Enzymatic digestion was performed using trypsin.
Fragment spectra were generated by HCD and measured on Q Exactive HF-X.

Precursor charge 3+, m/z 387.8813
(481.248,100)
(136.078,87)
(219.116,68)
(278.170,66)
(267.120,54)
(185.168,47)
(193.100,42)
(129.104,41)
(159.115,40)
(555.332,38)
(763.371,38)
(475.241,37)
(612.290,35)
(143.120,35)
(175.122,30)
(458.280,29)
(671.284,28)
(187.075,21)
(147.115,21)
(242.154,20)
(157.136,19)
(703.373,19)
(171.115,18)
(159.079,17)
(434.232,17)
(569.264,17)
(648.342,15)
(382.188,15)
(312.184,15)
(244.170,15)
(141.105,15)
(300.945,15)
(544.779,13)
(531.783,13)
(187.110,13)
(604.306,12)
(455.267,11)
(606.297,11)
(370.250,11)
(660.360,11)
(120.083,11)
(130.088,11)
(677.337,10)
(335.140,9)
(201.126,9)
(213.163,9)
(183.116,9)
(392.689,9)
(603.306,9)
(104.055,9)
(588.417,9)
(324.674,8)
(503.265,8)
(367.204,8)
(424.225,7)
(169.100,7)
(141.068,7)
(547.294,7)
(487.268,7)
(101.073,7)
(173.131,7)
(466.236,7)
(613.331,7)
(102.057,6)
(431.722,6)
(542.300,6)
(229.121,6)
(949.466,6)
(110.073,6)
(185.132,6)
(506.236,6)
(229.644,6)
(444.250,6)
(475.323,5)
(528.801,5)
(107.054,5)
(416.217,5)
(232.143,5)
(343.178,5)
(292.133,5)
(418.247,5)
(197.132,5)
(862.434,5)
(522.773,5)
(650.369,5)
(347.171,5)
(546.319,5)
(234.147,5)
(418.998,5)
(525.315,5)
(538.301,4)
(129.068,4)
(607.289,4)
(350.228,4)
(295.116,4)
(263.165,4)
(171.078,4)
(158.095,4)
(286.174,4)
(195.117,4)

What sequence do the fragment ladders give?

The precursor ion (m/z 387.8813, charge 3+) has a neutral mass of 1160.622 Da.

y ladder (C-terminus first), start = water + proton (19.018):
y1 175.122: +156.104 = R
y3 418.247: +243.125 = possibly D + K, or R + S
y4 547.294: +129.047 = E
y5 648.342: +101.048 = T
y6 763.371: +115.029 = D
y7 862.434: +99.063 = V
y8 949.466: +87.032 = S
What is left from the last y ion to MH+: 212.16 = possibly L/I + V

What the steps support is (212.16 Da)SVDTE(243.125 Da)R; they leave the rest open.

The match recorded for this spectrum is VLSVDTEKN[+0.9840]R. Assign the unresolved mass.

VL accounts for the 212.16 gap (calc. 212.152).
KN[+0.9840] accounts for the 243.125 gap (calc. 243.122).
Peptide mass: 1160.604 Da (calculated).

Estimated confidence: very high
Assignments: immonium E (102.057), y1-NH3 (158.095), y1 (175.122), a2 (185.168), b2 (213.163), y5^2 (324.674), y6^2 (382.188), y3 (418.247), y7^2 (431.722), y8-H2O^2 (466.236), y8^2 (475.241), y9-H2O^2 (522.773), y9^2 (531.783), y4 (547.294), y5 (648.342), y6 (763.371), y7 (862.434), y8 (949.466)